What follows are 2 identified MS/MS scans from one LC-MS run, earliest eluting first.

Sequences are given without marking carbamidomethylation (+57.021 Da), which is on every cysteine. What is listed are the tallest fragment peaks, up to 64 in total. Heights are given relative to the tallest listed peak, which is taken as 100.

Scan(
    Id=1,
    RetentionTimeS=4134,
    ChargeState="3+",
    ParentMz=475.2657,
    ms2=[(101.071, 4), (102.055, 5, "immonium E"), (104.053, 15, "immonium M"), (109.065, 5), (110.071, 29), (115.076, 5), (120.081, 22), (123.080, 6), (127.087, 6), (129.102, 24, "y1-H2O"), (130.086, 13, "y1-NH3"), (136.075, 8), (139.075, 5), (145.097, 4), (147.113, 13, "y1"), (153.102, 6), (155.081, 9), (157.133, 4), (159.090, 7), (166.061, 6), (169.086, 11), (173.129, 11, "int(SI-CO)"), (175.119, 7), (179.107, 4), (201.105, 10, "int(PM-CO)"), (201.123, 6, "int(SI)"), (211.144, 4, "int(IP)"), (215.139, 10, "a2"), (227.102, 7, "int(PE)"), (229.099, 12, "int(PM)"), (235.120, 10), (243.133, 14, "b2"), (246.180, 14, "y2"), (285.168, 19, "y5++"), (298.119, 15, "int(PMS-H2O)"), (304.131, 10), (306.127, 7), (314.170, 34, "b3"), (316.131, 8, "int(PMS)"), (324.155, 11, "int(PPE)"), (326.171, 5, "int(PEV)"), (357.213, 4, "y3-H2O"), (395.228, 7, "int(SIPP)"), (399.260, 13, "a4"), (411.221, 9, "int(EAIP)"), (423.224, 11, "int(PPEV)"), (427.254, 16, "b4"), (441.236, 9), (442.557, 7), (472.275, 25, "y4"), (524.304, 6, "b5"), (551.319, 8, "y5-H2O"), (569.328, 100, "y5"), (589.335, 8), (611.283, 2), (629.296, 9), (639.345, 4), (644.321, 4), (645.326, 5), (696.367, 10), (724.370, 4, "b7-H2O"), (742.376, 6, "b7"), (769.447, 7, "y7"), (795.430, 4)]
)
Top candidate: LEAIPMSIPPEVK (99%)
Modified residues: none
Molecular formula: C65H110N14O19S
Species: Homo sapiens
Residues whose order the peaks leave open: L1-E2, P10-E11

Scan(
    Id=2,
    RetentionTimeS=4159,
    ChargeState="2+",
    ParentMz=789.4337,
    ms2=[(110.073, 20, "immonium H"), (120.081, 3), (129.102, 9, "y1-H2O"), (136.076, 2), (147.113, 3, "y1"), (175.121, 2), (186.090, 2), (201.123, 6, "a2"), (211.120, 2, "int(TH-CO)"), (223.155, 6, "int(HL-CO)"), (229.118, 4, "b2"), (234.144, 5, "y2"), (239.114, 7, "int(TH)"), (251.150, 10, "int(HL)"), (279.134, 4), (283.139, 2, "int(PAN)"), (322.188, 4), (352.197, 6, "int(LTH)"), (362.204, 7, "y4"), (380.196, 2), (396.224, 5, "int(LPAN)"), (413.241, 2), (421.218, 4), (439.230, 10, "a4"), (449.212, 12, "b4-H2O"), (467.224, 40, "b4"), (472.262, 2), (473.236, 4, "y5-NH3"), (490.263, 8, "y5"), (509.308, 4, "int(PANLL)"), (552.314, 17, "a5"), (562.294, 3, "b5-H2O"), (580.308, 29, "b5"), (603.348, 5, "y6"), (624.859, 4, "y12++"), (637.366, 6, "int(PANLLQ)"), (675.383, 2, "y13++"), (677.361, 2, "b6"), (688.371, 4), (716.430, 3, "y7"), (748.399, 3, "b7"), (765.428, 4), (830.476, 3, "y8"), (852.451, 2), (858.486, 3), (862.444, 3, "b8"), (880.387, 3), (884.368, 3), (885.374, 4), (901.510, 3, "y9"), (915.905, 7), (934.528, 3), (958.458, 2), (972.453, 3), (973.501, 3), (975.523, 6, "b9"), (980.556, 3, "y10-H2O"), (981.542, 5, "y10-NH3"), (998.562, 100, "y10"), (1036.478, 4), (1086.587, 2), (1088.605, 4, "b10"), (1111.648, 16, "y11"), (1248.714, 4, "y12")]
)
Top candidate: N(+0.98)LTHLPANLLQGASK (99%)
Modified residues: deamidation on N1
Molecular formula: C69H116N20O22
Species: Homo sapiens
Residues whose order the peaks leave open: N1-L2, G12-A13

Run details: This one is from Homo sapiens. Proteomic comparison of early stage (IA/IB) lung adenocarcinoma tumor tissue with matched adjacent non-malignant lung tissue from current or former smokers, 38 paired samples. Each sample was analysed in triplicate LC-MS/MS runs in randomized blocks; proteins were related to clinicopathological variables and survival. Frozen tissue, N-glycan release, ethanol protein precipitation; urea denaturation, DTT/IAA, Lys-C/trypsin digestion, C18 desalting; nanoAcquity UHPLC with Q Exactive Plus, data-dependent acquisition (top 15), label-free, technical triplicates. Tandem mass spectra were obtained by HCD.